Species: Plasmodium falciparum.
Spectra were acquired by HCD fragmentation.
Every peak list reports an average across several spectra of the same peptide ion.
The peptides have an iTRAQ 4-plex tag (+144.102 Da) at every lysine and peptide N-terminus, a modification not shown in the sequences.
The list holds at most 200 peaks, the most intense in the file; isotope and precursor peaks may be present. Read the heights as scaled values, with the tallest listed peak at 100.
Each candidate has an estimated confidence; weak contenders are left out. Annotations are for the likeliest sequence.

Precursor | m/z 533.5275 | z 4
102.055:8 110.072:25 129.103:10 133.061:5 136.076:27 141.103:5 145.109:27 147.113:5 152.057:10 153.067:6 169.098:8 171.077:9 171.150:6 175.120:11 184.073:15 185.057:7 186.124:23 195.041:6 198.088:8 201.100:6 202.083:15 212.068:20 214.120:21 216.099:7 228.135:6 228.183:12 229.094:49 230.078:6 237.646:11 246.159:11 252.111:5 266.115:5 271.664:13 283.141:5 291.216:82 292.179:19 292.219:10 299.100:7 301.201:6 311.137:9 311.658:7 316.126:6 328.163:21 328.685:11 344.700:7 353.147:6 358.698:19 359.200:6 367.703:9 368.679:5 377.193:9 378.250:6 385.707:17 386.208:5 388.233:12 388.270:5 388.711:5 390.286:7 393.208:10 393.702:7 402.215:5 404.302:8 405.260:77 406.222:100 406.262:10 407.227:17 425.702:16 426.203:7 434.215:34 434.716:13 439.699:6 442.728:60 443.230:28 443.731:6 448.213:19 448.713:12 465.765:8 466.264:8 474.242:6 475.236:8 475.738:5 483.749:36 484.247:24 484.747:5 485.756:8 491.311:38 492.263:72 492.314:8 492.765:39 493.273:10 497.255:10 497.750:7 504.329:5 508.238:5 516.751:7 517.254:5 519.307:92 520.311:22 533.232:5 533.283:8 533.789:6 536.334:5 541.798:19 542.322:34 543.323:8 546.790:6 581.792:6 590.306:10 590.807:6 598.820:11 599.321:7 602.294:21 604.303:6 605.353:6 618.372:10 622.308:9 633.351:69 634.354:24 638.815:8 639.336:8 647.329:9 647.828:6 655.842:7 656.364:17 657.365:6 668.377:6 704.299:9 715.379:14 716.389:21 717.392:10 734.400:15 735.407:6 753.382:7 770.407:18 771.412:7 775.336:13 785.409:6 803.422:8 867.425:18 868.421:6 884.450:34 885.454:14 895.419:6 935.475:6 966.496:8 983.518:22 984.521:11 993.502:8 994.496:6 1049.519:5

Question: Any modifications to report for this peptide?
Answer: None to report.

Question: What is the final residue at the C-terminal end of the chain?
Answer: Lysine, K.

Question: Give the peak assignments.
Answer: b2 at 406.22, b3 at 519.31, y1 at 291.22, y2 at 405.26, y7 2+ at 492.26, b4 at 633.35, y6 2+ at 442.73, int(NN) at 229.09, y7 2+ isotope at 492.77, a3 at 491.31, y7-NH3 2+ at 483.75, y6 at 884.45, y6-NH3 2+ at 434.22, y3 at 542.32, int(NINT) at 443.23, whole tag at 145.11, imm(H) at 110.07, b4 isotope at 634.35, y7-NH3 2+ isotope at 484.25, int(NV-CO) at 186.12, y7 at 983.52, b3 isotope at 520.31, int(NV) at 214.12, int(NNV) at 328.16, b5-H2O at 716.39, b1 at 292.18, y8 2+ at 541.80, y5 at 770.41, y6-NH3 at 867.43, y4 at 656.36, y5 2+ at 385.71, b2 isotope at 407.23, int(SN-H2O) at 184.07, int(SN) at 202.08, b5 at 734.40, y6 isotope at 885.45, y6-NH3 2+ isotope at 434.72, y3 2+ at 271.66, y2-NH3 at 388.23, y7 isotope at 984.52, y9 2+ at 598.82, y4 2+ at 328.69, y1 isotope at 292.22, y7 2+ 2nd isotope at 493.27, b5-H2O isotope at 717.39, y2 isotope at 406.26, y9-NH3 2+ at 590.31, y10-NH3 2+ at 647.33, y5-NH3 2+ at 377.19, y3 isotope at 543.32, a3 isotope at 492.31, int(NT-H2O) at 198.09, y7-NH3 at 966.50, b6-H2O at 803.42, y4-NH3 at 639.34, int(NT) at 216.10, y10 2+ at 655.84, y5-NH3 at 753.38, y9 2+ isotope at 599.32, y5 isotope at 771.41, y10-NH3 2+ isotope at 647.83, y4 isotope at 657.37, y6-NH3 isotope at 868.42, b7 at 935.48, int(NN-CO) at 201.10, y9-NH3 2+ isotope at 590.81, int(NI) at 228.14, int(SNN) at 316.13, a4 at 605.35, b5 isotope at 735.41, y7-NH3 2+ 2nd isotope at 484.75, b8 at 1049.52, int(NH) at 252.11, y5 2+ isotope at 386.21

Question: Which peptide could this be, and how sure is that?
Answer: FNINTSNNVVNNNHNK
Estimated confidence: 99%

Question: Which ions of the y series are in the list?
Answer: y1, y2, y3, y4, y5, y6, y7, y8, y9 and y10.

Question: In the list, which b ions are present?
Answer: b1, b2, b3, b4, b5, b7 and b8.

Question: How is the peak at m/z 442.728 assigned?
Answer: m/z 442.728 is assigned as y6 2+, that is, the last 6 residues (NNNHNK), charge 2+.